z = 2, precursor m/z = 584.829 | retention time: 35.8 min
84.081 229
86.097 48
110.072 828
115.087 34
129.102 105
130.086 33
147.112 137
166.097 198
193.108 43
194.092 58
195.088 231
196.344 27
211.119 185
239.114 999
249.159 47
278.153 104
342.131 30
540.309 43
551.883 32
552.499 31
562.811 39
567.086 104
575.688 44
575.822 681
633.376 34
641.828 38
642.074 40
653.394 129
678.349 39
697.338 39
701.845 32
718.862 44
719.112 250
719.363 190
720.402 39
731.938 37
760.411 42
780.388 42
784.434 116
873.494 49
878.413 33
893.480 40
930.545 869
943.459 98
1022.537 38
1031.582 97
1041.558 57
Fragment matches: y1 +K 147.112; y2 +M 278.153; y4 +K[GG]L 633.376; y5 +S 720.402; y7 +PL 930.545; y8 +T 1031.582; b2 +HT 239.114; b8 1022.537; y1-H2O 129.102; y1-NH3 130.086; b6-H2O 760.411; b7-H2O 873.494; a2 211.119; precursor-H2O 2+ 575.822; internal-PLSK[GG] 540.309; internal-PLSK[GG]L 653.394; internal-PLSK[GG]LM 784.434; imm K-NH3 84.081; imm L/I 86.097; imm H 110.072
Best match: HTPLSK[GG]LMK (99%)
Mods: a diglycine remnant of ubiquitin on K6; Calculated monoisotopic mass: 1167.6434 Da; Intensity explained: 72%; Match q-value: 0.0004; Neutral mass: 1167.643 Da; Order not shown by the fragments: P3-L4, K6-L7

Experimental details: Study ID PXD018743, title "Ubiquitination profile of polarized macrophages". Organism(s): Mus musculus. Sample conditions: material: macrophages; treatment: vehicle (PBS); extract: K-ε-GG ubiquitin remnant peptide enrichment. Enzyme used for proteolysis: trypsin. Recorded with HCD fragmentation (instrument: Q Exactive).